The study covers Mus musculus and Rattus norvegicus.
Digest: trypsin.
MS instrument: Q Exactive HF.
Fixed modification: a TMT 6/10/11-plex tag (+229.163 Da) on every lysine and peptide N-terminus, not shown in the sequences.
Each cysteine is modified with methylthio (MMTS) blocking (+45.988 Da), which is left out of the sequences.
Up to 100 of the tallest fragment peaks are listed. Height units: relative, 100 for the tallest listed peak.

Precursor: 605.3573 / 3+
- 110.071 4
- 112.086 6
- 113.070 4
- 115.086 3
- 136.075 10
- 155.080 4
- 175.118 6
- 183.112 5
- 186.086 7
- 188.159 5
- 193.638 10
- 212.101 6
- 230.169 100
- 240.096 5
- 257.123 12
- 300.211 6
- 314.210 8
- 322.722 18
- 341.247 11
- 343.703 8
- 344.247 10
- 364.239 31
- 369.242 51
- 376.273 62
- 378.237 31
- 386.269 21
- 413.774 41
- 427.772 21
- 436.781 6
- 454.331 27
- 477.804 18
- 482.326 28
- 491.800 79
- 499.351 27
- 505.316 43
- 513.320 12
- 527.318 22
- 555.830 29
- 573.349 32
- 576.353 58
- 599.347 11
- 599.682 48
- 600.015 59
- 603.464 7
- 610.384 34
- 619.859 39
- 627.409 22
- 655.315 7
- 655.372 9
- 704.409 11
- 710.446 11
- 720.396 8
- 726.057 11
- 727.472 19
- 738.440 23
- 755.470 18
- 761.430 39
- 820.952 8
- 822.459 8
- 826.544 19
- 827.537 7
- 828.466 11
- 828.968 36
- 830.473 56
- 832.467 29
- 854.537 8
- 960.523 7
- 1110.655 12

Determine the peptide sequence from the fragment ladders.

With a charge of 3+, the precursor at m/z 605.3573 amounts to 1813.050 Da as a neutral molecule.

y ions: C-terminus first, starting mass water plus a proton (19.018):
y1 376.273: +357.255 = K(+229.16)
y2 505.316: +129.043 = E
y3 576.353: +71.037 = A
y4 704.409: +128.056 = Q
y5 761.430: +57.021 = G
y6 832.467: +71.037 = A
y7 960.523: +128.056 = Q
Taking the last y ion from MH+ leaves 853.53 = a gap (residues unknown)

With a proton (1.007) as the starting point, the b ladder from the N-terminus reads:
b1 386.269: +385.262 = R with the terminal +229.16
b2 499.351: +113.082 = L/I
b3 627.409: +128.058 = Q
b4 755.470: +128.061 = Q
b5 854.537: +99.067 = V
b? 1110.655: +256.118 = tentatively Q + Q

Assigned peptide RLQQVQAGQAEK, theoretical mass 1813.058 Da. The mass differences alone cannot distinguish L from I.

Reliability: 99%
Interpreted peaks:
whole tag 230.169
b6++ 491.800
y1 376.273
precursor-NH3+++ 13C 600.015
y3 576.353
precursor-NH3+++ 599.682
y2 505.316
y5 761.430
b9++ 619.859
b3-NH3 610.384
b4++ 378.237
b8++ 555.830
y6 832.467
b2-NH3 482.326
b2 499.351
b4-NH3 738.440
b7++ 527.318
b3 627.409
b1 386.269
b5++ 427.772
a4 727.472
a5 826.544
b4 755.470
b8 1110.655
internal QQ 257.123
y4 704.409
precursor-H2O+++ 599.347
b1++ 193.638
b10++ 655.372
b3++ 314.210
y4-H2O++ 343.703
b5 854.537
y7 960.523
internal GQ 186.086
imm. R-NH3 112.086